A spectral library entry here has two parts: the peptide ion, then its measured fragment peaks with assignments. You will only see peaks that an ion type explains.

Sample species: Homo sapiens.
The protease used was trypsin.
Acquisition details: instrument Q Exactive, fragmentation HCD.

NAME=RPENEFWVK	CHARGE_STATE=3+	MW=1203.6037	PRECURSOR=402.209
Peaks
102.055|36 [imm E]
112.087|6 [imm R-NH3]
120.081|100 [imm F]
129.102|33 [y1-H2O]
130.086|30 [y1-NH3]
147.113|54 [y1]
159.091|43 [imm W]
208.121|7 [y3-NH3++]
226.166|5 [a2]
228.171|6 [y2-H2O]
237.134|4 [b2-NH3]
246.181|43 [y2]
254.161|81 [b2]
258.160|32 [int(WV-CO)]
286.155|8 [int(WV)]
306.159|7 [int(FW-CO)]
334.155|19 [int(FW)]
355.208|6 [a3]
365.193|10 [b3-H2O]
383.203|39 [b3]
432.260|50 [y3]
469.251|9 [a4]
480.218|5 [b7++]
497.246|49 [b4]
579.328|25 [y4]
598.293|20 [a5]
609.261|18 [b5-NH3]
626.288|35 [b5]
708.369|5 [y5]
756.329|9 [b6-NH3]
$$$$
Posterior probability: 0.99

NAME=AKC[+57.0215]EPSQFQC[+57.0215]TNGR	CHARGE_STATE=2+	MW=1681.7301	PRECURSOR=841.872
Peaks
120.081|2 [imm F]
133.043|2 [imm C(cam)]
175.119|2 [y1]
200.139|13 [b2]
262.085|5 [int(C[+57.0215]T)]
276.134|2 [int(QF)]
290.080|12 [int(C[+57.0215]E)]
313.149|2 [int(PSQ)]
360.170|12 [b3]
447.228|3 [y4]
461.217|2 [a4]
471.199|2 [b4-H2O]
472.185|2 [b4-NH3]
489.213|12 [b4]
597.768|17 [y10++]
607.259|5 [y5]
735.318|9 [y6]
742.302|3 [y12++]
801.353|1 [b7]
806.352|6 [y13++]
832.860|2 [p-H2O++]
833.357|6 [p-NH3++]
882.388|15 [y7]
948.424|2 [b8]
1010.441|5 [y8]
1076.478|1 [b9]
1097.475|8 [y9]
1177.504|5 [y10-NH3]
1194.530|100 [y10]
1323.576|21 [y11]
1483.604|25 [y12]
$$$$
Posterior probability: 0.99